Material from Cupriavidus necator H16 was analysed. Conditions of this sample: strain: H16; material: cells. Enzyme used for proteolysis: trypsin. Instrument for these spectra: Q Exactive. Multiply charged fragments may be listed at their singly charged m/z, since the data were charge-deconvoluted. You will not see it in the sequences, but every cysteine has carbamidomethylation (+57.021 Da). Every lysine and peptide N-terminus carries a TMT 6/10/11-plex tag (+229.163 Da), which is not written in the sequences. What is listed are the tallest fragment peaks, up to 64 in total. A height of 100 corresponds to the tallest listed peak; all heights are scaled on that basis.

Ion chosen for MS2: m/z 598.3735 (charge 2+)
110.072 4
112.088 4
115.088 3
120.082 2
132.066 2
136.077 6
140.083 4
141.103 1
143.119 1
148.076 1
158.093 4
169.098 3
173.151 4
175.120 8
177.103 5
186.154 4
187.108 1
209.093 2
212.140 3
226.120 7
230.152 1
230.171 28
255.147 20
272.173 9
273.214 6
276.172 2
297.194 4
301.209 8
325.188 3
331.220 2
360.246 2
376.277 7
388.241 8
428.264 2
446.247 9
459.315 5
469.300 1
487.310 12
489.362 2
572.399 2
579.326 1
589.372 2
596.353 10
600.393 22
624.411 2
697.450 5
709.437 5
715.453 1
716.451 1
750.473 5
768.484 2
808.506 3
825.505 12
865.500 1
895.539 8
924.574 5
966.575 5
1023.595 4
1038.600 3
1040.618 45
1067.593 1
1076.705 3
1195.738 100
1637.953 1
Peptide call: ASVLPAGVPR
Certainty: secure, 99%
Modifications: only the fixed ones
Mass error: +3.1 ppm
Cleavages seen: 9 of 9
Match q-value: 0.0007
Protein: Transketolase (tktA, Q0K6Z9)
Taxon: Cupriavidus necator
Observed mass: 1194.732 Da
Explained peaks: {"y1+ +R": 175.120, "y2+ +P": 272.173, "y4+ +GV": 428.264, "y6+ +PA": 596.353, "y7+ +L": 709.437, "y8+ +V": 808.506, "y9+ +S": 895.539, "b1+ +A": 301.209, "b2+ +S": 388.241, "b3+ +V": 487.310, "b4+ +L": 600.393, "b5+ +P": 697.450, "b6+ +A": 768.484, "b7+ +G": 825.505, "b8+ +V": 924.574, "y1-NH3+": 158.093, "y2-NH3+": 255.147, "y6-NH3+": 579.326, "b3-H2O+": 469.300, "b6-H2O+": 750.473, "a1+": 273.214, "a2+": 360.246, "a3+": 459.315, "a4+": 572.399, "precursor-H2O++": 589.372, "precursor+": 1195.738, "internal PAG": 226.120, "internal PAGV": 325.188, "immonium R-NH3": 112.088, "intact tag": 230.171}